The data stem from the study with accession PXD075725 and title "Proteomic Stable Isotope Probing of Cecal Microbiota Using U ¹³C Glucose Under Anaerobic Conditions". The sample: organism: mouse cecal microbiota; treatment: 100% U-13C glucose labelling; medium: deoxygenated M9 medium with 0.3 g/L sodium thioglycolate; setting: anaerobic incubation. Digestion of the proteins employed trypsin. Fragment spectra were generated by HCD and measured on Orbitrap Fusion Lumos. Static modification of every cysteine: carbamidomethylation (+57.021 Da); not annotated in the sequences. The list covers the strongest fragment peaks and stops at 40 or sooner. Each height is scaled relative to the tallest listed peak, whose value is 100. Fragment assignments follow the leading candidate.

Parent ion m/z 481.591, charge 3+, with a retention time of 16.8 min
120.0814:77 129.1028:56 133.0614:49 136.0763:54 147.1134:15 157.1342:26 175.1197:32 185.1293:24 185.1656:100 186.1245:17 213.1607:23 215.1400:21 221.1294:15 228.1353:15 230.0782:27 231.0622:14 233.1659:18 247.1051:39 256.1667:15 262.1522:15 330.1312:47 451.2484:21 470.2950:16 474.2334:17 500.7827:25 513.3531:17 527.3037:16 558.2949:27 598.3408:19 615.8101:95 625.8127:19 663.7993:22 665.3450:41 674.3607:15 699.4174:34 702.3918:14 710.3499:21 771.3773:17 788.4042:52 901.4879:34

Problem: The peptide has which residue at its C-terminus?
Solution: R, that is, arginine.

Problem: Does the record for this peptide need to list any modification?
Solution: No, none.

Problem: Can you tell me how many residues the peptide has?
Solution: It contains 12 residues.

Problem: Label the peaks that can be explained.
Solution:
m/z 175.12: y1
m/z 674.36: y5
m/z 788.40: y6
m/z 901.49: y7
m/z 451.25: y7^2
m/z 500.78: y8^2
m/z 558.29: y9^2
m/z 615.81: y10^2
m/z 665.35: y11^2
m/z 213.16: b2
m/z 771.38: y6-NH3
m/z 185.17: a2
m/z 228.14: LN internal
m/z 231.06: DD internal
m/z 330.13: VDD internal

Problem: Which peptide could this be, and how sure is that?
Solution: IVDDVLNQNKER, probability 99%

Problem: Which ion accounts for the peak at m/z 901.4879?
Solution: The peak at m/z 901.4879 is y7: the last 7 residues (LNQNKER), charge 1+.

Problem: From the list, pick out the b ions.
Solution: b2.